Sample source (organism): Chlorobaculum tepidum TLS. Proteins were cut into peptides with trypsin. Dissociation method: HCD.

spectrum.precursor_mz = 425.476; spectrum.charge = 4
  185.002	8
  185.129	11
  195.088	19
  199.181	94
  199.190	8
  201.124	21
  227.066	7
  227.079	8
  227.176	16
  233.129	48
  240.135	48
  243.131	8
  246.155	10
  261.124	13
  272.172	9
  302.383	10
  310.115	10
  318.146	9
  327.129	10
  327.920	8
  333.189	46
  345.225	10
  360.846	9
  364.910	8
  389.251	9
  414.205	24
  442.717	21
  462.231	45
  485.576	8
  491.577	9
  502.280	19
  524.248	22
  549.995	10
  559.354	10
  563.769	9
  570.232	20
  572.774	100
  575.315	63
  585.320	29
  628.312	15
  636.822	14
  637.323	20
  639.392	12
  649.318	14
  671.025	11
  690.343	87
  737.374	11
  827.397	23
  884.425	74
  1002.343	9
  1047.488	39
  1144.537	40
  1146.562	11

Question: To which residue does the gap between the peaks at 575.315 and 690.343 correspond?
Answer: The separation is 115.028, consistent with aspartate (D) at residue mass 115.027.

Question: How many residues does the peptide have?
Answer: Residue count: 15.

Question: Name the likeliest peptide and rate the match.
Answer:
- LIAEKPYGHDLESAR: 99%

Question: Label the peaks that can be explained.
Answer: y2 (246.16), y3 (333.19), y4 (462.23), y5 (575.32), y6 (690.34), y7 (827.40), y7++ (414.21), y8 (884.43), y8++ (442.72), y9 (1047.49), y9++ (524.25), y10 (1144.54), y10++ (572.77), y11++ (636.82), y13+++ (491.58), b2 (227.18), y10-H2O++ (563.77), y11-NH3++ (628.31), a2 (199.18), internal IA (185.13), internal GH (195.09), internal PY-CO (233.13), internal PY (261.12), internal GHD (310.12), internal PYG (318.15), internal PYGHD (570.23), y11++ isotope (637.32)